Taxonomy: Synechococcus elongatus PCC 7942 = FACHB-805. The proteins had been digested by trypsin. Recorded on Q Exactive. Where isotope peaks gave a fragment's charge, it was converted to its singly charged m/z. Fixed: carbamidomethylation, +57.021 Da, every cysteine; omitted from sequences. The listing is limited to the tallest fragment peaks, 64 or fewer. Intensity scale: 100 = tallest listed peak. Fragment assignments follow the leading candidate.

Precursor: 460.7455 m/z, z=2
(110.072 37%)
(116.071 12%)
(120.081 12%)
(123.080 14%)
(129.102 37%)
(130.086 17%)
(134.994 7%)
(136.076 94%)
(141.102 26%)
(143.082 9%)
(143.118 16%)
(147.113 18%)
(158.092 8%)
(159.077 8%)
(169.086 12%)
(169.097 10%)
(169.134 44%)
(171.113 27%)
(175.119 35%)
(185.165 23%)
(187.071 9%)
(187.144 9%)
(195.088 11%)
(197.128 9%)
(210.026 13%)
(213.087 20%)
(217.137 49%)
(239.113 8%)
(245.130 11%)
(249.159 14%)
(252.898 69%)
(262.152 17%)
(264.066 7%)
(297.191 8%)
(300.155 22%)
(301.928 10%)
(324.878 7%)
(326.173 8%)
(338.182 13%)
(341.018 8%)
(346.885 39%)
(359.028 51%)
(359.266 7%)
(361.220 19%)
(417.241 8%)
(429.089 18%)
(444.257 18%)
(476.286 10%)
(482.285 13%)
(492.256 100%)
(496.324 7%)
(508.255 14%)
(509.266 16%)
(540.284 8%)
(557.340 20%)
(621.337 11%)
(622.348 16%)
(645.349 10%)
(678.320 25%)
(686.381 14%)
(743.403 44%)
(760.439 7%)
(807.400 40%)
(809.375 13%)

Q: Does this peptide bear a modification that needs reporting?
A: Yes. Reportable: oxidation on M5.

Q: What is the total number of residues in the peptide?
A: It has 8 residues.

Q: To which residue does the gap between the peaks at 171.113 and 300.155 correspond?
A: The gap comes to 129.042. The residue that fits is glutamate (E), residue mass 129.043.

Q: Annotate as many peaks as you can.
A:
* 175.119 = y1 +R
* 262.152 = y2 +S
* 361.220 = y3 +V
* 508.255 = y4 +M(+15.99)
* 621.337 = y5 +L
* 807.400 = y7 +GE
* 171.113 = b2 +LG
* 300.155 = b3 +E
* 158.092 = y1-NH3
* 444.257 = y4-CH4SO
* 557.340 = y5-CH4SO
* 686.381 = y6-CH4SO
* 743.403 = y7-CH4SO
* 143.118 = a2

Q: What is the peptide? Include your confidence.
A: LGELM(+15.99)VSR (99%)

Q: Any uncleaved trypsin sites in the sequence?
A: No site was missed.